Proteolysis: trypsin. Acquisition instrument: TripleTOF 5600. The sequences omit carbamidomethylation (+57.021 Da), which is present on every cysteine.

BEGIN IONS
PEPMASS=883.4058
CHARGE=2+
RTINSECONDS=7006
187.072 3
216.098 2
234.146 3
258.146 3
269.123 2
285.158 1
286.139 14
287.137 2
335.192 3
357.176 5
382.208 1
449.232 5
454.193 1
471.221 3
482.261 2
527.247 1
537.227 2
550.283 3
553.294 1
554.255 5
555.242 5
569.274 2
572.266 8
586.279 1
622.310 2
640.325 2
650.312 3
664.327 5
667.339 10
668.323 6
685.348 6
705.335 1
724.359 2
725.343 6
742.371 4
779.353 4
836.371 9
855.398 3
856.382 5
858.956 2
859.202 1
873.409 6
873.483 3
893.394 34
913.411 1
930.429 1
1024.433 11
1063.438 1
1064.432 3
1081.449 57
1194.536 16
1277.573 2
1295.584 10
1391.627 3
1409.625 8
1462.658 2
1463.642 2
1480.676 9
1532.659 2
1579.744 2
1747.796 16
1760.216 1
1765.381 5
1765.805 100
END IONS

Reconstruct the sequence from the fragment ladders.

A neutral mass of 1764.797 Da follows from the precursor at m/z 883.4058 with charge 2+.

The y series is read from the C-terminus and starts from water plus a proton (19.018):
y2 234.146: +215.128 = a gap (could be K + S, in either order)
y3 335.192: +101.046 = T
y4 449.232: +114.040 = N
y5 550.283: +101.051 = T
y6 664.327: +114.044 = N
y7 779.353: +115.026 = D
y8 836.371: +57.018 = G
y9 893.394: +57.023 = G
y10 1024.433: +131.039 = M
y11 1081.449: +57.016 = G
y12 1194.536: +113.087 = L/I
y13 1295.584: +101.048 = T
y14 1409.625: +114.041 = N
y15 1480.676: +71.051 = A
y16 1579.744: +99.068 = V
Beyond the last y ion, up to the whole peptide (MH+): 186.06 = a gap (could be W, or A + D, or E + G, in either order)

b series, reading in from the N-terminus, initial value a proton (1.007):
b? 187.072: +186.065 = a gap (could be W, or A + D, or E + G, in either order)
b? 286.139: +99.067 = V
b? 357.176: +71.037 = A
b? 471.221: +114.045 = N
b? 572.266: +101.045 = T
b? 685.348: +113.082 = L/I
b? 742.371: +57.023 = G
b? 873.409: +131.038 = M
b? 930.429: +57.020 = G
b? 1532.659: +602.230 = an open gap
Difference between MH+ less water and the last b ion: 215.13 = a gap (could be K + S, in either order)

These singly charged ions give only part of the sequence: [186.065]VANTLGMGGDNTNT[215.128]. L = Leu or Ile.

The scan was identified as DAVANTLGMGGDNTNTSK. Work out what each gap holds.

The gap of 186.065 is DA, calculated 186.064.
The gap of 215.128 is SK, calculated 215.127.
Calculated mass 1764.795 Da; observed 1764.797 Da.

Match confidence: firm, 99%
What each peak is:
  187.07 b2
  216.10 NT internal
  234.15 y2
  258.15 a3
  269.12 ANT-18 internal
  286.14 b3
  287.14 ANT internal
  335.19 y3
  357.18 b4
  449.23 y4
  454.19 b5-17
  471.22 b5
  550.28 y5
  554.26 b6-18
  555.24 b6-17
  572.27 b6
  664.33 y6
  667.34 b7-18
  668.32 b7-17
  685.35 b7
  724.36 b8-18
  725.34 b8-17
  742.37 b8
  779.35 y7
  836.37 y8
  855.40 b9-18
  856.38 b9-17
  873.41 b9
  893.39 y9
  913.41 b10-17
  930.43 b10
  1024.43 y10
  1063.44 y11-18
  1064.43 y11-17
  1081.45 y11
  1194.54 y12
  1277.57 y13-18
  1295.58 y13
  1391.63 y14-18
  1409.63 y14
  1462.66 y15-18
  1463.64 y15-17
  1480.68 y15
  1532.66 b16
  1579.74 y16
  1765.81 precursor